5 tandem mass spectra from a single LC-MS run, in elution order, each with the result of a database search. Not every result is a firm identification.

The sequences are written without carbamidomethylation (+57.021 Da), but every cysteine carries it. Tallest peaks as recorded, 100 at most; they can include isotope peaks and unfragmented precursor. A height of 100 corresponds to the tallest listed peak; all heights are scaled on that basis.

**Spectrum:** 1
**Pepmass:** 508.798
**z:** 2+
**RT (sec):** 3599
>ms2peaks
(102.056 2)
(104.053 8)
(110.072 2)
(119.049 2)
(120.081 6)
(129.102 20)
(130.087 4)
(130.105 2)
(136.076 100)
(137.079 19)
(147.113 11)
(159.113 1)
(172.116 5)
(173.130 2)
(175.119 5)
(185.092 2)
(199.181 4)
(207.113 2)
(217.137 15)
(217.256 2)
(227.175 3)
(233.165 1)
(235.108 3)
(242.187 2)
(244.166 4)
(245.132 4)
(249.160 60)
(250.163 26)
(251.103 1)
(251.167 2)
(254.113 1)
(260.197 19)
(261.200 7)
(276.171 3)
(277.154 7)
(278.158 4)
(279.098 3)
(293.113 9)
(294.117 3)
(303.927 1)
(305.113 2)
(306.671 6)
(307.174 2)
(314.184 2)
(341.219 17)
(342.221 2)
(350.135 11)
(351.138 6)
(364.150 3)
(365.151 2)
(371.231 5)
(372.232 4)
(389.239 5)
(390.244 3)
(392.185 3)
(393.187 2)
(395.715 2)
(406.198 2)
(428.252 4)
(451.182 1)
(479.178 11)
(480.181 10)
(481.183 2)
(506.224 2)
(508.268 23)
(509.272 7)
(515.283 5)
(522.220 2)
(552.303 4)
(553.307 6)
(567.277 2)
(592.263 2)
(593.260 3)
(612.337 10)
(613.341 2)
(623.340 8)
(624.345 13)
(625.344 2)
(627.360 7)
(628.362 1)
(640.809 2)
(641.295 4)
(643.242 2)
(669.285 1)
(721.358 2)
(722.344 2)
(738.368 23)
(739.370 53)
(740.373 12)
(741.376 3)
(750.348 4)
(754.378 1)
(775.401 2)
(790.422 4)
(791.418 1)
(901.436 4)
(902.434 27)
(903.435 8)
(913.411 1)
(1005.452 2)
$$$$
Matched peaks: -
What it could be: no confident match
Some peaks fit a peptide that may have been co-isolated: MLFKDDYPSSPPK (3+, m/z 508.92): y1 147.113, y2 244.166, b2 245.132, y3 341.219, y4 428.252, y5 515.283, y6 612.337, b6 750.348, y7 775.401, b7 913.411, y9 1005.452

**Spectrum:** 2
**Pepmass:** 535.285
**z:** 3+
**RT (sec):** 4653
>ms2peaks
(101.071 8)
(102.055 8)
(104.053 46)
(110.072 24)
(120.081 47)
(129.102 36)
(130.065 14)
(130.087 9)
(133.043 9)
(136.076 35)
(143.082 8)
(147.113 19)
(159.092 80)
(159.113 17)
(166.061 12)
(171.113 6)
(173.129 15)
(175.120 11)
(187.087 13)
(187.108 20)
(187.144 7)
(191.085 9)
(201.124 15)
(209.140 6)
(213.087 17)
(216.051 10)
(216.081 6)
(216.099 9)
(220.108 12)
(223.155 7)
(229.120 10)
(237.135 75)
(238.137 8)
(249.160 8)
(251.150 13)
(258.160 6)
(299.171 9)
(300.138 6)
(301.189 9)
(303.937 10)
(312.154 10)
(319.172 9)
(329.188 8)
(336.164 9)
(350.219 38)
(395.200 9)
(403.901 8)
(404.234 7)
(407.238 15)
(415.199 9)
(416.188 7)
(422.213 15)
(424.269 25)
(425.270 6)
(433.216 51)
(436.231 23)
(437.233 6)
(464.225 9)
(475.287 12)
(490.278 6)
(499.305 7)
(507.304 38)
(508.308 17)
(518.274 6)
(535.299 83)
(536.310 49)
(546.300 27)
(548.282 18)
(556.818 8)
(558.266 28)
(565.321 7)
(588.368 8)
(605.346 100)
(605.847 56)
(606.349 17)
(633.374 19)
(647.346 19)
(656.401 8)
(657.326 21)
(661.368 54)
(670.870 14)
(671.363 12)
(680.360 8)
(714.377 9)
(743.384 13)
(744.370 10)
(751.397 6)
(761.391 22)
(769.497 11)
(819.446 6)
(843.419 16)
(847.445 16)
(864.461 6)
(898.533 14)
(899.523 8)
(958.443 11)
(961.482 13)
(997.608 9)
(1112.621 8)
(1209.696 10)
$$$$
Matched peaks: -
What it could be: none found

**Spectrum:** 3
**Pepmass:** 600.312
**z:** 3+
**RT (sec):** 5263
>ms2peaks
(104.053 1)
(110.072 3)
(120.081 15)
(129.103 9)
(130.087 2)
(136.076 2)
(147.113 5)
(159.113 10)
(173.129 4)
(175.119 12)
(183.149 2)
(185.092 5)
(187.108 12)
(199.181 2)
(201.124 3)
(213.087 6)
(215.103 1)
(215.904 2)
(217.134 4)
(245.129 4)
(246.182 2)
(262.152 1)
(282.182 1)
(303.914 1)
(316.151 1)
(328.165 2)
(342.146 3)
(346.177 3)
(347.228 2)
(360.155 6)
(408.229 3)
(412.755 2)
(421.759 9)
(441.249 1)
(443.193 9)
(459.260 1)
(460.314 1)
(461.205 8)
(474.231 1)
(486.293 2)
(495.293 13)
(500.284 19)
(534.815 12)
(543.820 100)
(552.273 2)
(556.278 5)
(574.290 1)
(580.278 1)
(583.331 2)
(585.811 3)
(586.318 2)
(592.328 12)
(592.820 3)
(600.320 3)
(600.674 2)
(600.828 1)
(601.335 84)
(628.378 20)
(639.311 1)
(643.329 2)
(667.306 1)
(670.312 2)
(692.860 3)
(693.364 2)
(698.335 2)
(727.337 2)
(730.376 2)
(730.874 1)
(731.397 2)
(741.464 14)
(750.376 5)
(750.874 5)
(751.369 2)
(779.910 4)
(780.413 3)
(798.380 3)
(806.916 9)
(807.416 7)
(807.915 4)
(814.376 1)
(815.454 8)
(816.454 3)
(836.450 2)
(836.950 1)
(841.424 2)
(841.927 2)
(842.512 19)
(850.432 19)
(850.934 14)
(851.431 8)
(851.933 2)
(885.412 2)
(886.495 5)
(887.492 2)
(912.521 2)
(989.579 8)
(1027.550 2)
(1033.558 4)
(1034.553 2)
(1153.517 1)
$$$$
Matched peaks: -
What it could be: unknown

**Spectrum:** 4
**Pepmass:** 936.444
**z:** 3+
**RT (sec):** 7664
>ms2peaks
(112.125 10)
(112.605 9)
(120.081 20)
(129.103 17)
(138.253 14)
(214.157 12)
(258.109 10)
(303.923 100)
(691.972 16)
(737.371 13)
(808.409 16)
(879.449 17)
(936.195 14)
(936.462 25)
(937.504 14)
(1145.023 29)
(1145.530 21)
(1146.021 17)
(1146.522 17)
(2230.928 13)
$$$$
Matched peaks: -
What it could be: unknown

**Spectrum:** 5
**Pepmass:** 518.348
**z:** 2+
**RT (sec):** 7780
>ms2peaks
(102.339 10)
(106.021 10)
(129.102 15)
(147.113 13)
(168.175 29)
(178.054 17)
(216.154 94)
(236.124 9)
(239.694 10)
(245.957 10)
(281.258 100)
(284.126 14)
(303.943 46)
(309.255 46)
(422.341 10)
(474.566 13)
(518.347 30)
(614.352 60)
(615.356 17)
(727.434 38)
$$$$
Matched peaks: -
What it could be: no peptide assigned

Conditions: The sample under study is from Mus musculus. Experimental condition: genotype: wild type; health: healthy. The enzyme used for digestion was trypsin. The peptide ions were fragmented by HCD; the mass spectrometer was Q Exactive HF-X.